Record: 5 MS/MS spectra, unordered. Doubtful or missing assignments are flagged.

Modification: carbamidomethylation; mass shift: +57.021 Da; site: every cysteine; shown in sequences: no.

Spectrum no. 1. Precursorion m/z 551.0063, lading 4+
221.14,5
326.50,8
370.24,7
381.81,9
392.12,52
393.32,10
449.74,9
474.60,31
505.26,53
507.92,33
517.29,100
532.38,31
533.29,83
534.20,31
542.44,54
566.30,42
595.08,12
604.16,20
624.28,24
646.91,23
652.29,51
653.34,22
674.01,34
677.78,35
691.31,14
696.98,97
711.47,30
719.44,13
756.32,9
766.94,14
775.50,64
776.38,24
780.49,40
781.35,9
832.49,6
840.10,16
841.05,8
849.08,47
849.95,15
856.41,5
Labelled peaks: nothing assigned
Candidate: no confident match

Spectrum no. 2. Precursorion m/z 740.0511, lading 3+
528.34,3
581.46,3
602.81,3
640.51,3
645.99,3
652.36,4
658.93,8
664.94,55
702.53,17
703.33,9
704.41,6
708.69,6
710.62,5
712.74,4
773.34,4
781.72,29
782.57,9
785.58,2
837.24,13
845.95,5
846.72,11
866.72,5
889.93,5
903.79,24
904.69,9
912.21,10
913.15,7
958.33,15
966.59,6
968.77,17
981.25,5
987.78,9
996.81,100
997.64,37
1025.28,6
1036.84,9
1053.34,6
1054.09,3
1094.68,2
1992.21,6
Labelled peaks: b5 (528.34) | y5 (581.46) | y15(3+) (602.81) | y16(3+) (645.99) | y17-H2O(3+) (658.93) | y17(3+) (664.94) | y18(3+) (702.53) | y13(2+) (781.72) | y14-H2O(2+) or y14-NH3(2+) (837.24) | y14(2+) (845.95) | y15(2+) (903.79) | y8 (966.59) | y17-H2O(2+) (987.78) | y17(2+) (996.81) | b18(2+) (1036.84) | y18(2+) (1053.34) | y9 (1094.68) | y17 (1992.21)
Candidate: LLGEDEPEKLQTHFSAYIK
Probability: 99%

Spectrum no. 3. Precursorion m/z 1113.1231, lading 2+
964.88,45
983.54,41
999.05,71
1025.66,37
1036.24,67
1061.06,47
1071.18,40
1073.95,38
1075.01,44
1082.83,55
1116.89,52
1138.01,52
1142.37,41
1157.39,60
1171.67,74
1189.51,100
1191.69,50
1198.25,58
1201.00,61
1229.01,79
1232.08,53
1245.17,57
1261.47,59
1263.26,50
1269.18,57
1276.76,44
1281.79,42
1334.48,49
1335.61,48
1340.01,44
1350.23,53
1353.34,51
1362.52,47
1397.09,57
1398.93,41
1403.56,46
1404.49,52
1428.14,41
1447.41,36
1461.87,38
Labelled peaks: nothing assigned
Candidate: none found

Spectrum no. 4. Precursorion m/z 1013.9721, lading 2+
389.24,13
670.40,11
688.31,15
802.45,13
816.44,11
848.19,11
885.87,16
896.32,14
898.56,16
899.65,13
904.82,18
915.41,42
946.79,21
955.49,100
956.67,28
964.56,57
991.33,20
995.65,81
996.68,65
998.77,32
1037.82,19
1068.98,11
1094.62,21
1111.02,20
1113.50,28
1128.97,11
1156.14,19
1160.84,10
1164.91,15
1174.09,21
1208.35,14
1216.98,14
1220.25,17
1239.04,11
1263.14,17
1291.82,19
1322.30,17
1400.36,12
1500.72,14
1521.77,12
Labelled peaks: nothing assigned
Candidate: unidentified

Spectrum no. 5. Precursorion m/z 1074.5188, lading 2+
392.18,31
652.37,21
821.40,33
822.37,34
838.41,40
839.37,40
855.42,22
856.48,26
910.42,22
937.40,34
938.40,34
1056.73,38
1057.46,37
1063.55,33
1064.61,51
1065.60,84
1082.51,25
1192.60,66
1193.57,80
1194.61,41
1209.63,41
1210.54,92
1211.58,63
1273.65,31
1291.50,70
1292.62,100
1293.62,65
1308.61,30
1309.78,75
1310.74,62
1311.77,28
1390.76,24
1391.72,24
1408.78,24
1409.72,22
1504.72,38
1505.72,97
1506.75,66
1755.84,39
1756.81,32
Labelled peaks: nothing assigned
Candidate: unassigned

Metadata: Sample species: Arabidopsis thaliana. The protease used was trypsin. These spectra were measured on LTQ Orbitrap Velos. Fragment tolerance: 0.5 m/z.